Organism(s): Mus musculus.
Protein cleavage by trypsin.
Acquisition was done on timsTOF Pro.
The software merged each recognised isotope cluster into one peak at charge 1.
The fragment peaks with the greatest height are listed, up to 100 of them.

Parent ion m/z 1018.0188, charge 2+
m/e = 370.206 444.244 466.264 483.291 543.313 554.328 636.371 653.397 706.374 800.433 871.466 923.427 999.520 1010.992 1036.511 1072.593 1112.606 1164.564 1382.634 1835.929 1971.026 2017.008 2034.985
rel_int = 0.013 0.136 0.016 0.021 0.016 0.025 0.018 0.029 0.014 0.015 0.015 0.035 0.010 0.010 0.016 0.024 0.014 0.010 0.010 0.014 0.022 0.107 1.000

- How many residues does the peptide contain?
  19 residues long.

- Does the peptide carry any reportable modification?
  Yes. Modification(s): oxidation on M8 and carbamidomethylation on C13.

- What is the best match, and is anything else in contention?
  QAGLLAVM[Oxidation]AQLGC[Carbamidomethyl]YVPAEK
Confidence in the match: 0.99

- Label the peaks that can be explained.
  y(4) at 444.244, y(5) at 543.313, y(6) at 706.374, y(8) at 923.427, y(9) at 1036.511, y(10) at 1164.564, y(12) at 1382.634, y(17) at 1835.929, b(4) at 370.206, b(5) at 483.291, b(6) at 554.328, b(7) at 653.397, b(8) at 800.433, b(9) at 871.466, b(10) at 999.520, b(11) at 1112.606, b(5)-NH3 at 466.264, b(7)-NH3 at 636.371